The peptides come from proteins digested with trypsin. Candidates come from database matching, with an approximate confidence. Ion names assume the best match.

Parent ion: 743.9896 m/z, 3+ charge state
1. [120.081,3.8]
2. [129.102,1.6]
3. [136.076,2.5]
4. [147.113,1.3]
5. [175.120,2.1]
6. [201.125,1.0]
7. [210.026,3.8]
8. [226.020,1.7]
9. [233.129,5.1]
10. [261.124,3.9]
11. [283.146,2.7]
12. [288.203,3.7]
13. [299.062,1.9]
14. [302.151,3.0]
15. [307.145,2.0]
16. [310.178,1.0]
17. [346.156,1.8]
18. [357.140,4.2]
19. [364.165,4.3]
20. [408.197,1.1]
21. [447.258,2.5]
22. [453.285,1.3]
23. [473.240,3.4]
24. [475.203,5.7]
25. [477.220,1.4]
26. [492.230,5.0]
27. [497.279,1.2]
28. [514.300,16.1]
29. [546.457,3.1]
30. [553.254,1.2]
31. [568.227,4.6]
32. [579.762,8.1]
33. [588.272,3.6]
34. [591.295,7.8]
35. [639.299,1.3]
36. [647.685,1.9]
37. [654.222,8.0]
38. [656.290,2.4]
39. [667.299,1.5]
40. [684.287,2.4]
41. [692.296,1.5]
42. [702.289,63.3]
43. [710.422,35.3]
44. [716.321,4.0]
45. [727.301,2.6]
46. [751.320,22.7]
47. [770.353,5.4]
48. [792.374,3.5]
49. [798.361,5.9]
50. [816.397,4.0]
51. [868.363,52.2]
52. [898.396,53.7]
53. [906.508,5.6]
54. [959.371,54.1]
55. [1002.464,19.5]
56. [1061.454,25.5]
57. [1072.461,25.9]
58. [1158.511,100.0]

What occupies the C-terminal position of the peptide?
K (lysine).

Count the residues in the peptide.
Number of residues: 19.

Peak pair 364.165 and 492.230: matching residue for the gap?
Spacing 128.065 -> glutamine (Q), residue mass 128.059.

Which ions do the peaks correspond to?
147.113: y1, 307.145: y2, 364.165: y3, 492.230: y4, 591.295: y5, 751.320: y6, 898.396: y7, 1061.454: y8, 1158.511: y9, 579.762: y9^2, 716.321: y11^2, 346.156: b3, 702.289: b7, 959.371: b9, 1072.461: b10, 129.102: y1-H2O, 475.203: y4-NH3, 684.287: b7-H2O, 233.129: int(PY-CO), 261.124: int(PY), 357.140: int(PSGD), 408.197: int(PYF), 568.227: int(PYFC[Carbamidomethyl]), 120.081: imm. F, 136.076: imm. Y

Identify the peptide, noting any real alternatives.
  KGC[Carbamidomethyl]PSGDPC[Carbamidomethyl]LPYFC[Carbamidomethyl]VQGC[Carbamidomethyl]K, 99%

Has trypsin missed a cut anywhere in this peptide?
1 found, after K1.

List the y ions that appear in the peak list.
y1, y2, y3, y4, y5, y6, y7, y8, y9 and y11.

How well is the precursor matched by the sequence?
Theoretical m/z 743.9898; mass error -0.3 ppm.

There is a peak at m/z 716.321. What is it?
The ion at m/z 716.321 is y11^2, corresponding to the last 11 residues (CLPYFCVQGCK), charge 2+.